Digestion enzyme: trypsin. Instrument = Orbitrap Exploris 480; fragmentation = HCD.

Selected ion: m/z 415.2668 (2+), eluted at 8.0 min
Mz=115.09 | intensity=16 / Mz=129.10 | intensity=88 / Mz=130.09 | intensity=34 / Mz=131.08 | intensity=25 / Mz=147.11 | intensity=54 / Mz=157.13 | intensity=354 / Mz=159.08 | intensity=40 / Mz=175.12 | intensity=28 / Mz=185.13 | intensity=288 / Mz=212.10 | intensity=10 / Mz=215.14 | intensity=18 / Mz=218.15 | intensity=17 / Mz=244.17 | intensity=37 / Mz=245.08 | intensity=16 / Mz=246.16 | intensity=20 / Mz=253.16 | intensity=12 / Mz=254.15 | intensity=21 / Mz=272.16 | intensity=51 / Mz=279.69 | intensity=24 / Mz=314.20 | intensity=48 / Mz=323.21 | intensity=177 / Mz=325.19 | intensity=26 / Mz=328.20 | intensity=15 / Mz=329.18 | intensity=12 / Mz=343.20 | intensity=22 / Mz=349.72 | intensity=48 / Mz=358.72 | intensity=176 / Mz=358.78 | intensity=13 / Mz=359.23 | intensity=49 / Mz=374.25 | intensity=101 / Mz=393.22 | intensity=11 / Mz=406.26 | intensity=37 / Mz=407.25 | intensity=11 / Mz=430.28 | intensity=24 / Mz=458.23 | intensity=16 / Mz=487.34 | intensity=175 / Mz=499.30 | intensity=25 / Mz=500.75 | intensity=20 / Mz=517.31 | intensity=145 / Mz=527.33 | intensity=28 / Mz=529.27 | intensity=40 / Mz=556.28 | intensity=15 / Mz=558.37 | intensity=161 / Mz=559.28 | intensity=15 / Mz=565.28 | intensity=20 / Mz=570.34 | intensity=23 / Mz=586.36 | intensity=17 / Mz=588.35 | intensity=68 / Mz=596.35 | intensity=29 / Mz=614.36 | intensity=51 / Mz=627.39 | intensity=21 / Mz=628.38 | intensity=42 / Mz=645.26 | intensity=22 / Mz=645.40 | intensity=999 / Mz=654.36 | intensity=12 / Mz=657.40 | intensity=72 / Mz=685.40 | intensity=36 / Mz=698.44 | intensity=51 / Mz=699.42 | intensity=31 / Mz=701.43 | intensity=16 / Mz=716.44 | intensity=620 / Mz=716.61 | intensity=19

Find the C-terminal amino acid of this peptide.
Lysine (K)

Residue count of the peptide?
The peptide is 8 residues long.

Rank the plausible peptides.
IASAIARK (confident)

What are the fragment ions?
129.10 is y1-H2O | 130.09 is y1-NH3 | 131.08 is int. AS-CO | 147.11 is y1 | 157.13 is a2 | 159.08 is int. AS | 185.13 is b2 | 244.17 is y4^2 | 254.15 is b3-H2O | 272.16 is b3 | 279.69 is y5^2 | 314.20 is y6-H2O^2 | 323.21 is y6^2 | 325.19 is b4-H2O | 343.20 is b4 | 349.72 is y7-H2O^2 | 358.72 is y7^2 | 374.25 is y3 | 406.26 is precursor-H2O^2 | 487.34 is y4 | 558.37 is y5 | 627.39 is y6-H2O | 628.38 is y6-NH3 | 645.40 is y6 | 699.42 is y7-NH3 | 716.44 is y7

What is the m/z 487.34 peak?
Assignment for m/z 487.34: y4, i.e. the last 4 residues (IARK), charge 1+.